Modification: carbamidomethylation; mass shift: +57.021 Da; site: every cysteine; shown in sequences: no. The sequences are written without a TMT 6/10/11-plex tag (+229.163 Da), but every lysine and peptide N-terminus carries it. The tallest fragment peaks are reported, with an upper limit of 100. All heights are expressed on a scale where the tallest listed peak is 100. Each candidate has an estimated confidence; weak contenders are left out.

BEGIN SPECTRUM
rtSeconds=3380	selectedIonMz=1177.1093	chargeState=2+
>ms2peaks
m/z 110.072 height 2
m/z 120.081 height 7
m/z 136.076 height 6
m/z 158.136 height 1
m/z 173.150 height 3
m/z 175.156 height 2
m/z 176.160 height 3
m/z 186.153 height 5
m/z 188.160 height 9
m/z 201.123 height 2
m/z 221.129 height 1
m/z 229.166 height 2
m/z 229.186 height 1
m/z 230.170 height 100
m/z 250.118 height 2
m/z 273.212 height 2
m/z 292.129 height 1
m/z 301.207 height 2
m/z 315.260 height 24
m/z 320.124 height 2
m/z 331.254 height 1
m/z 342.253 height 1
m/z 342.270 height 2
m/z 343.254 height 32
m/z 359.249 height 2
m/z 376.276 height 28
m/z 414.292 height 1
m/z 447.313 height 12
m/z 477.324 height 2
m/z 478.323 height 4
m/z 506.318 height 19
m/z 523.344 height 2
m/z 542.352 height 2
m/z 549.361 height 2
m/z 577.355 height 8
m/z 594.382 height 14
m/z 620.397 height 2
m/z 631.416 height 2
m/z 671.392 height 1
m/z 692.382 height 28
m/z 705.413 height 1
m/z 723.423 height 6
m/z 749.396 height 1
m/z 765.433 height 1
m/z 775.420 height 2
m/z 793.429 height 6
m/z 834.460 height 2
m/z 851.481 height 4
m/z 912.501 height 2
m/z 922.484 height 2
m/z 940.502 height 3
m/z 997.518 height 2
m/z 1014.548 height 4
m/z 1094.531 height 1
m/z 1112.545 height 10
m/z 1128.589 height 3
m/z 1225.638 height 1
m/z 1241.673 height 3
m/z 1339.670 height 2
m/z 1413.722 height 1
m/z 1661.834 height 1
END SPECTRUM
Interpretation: IYADTFGDINYQEFAK
Est. probability: 99%
PTMs: only the fixed ones | Formula: C104[13C]8H163N21[15N]2O32 | Error: -0.1 ppm | Matched intensity: 87% | Bonds covered: 15 of 15 | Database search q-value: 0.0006 | Protein's organism: Mus musculus | Observed mass: 2352.204 Da | Stretches of unproven order: none
Fragment annotation: imm F (120.08), imm Y (136.08), cleaved tag (230.17), int(YQ) (292.13), a1 (315.26), int(FGD) (320.12), b1 (343.25), y1-NH3 (359.25), y1 (376.28), y2 (447.31), a2 (478.32), b2 (506.32), a3 (549.36), b3 (577.36), y3 (594.38), b4 (692.38), y4-H2O (705.41), y4 (723.42), a5 (765.43), b5-H2O (775.42), b5 (793.43), y5-NH3 (834.46), y5 (851.48), a6 (912.50), b6-H2O (922.48), b6 (940.50), b7 (997.52), y6 (1014.55), b8-H2O (1094.53), b8 (1112.55), y7 (1128.59), b9 (1225.64), y8 (1241.67), b10 (1339.67), y10 (1413.72), y12 (1661.83)

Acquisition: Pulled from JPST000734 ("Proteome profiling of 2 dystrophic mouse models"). Taxon: Mus musculus. Sample conditions: strain: C57BL/6 background; material: tibialis anterior muscle; health: mixed: healthy and Duchenne muscular dystrophy models; time: 80 weeks of age; multiplexed genotypes: wild type, mdx, mdx52 (3 mice each); fraction: IEF fraction 18. The protease used was trypsin. Instrument used: Q Exactive. Fragmentation used: HCD.